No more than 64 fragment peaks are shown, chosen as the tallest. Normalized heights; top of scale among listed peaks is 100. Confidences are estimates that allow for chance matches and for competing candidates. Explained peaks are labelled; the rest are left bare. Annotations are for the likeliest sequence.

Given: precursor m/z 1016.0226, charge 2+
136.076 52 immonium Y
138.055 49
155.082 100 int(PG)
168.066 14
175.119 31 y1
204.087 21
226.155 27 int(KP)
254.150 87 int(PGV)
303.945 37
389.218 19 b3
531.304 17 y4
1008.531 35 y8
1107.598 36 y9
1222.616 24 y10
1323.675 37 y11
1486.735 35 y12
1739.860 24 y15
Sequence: YKPGVYTDVSNYLGWIR (secure)
Molecular formula: C96H139N23O26
Matched intensity: 81%
Cleavages seen: 9 of 16
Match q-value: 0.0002
Source protein: Coagulation factor XII (F12, F7DGR1)
Location: 594-610

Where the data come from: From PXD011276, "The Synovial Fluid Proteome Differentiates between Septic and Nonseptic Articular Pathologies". The biological material was derived from Equus caballus. The study profiles the equine synovial fluid proteome to find protein markers that separate septic from non-septic joint disease, and osteoarthritis from osteochondrosis. Synovial fluid from clinically diagnosed horses and from healthy abattoir joints was compared by label-free quantitative proteomics. The runs here cover the healthy, osteoarthritis and osteochondrosis groups. Proteolysis was carried out with trypsin. The instrument was Q Exactive.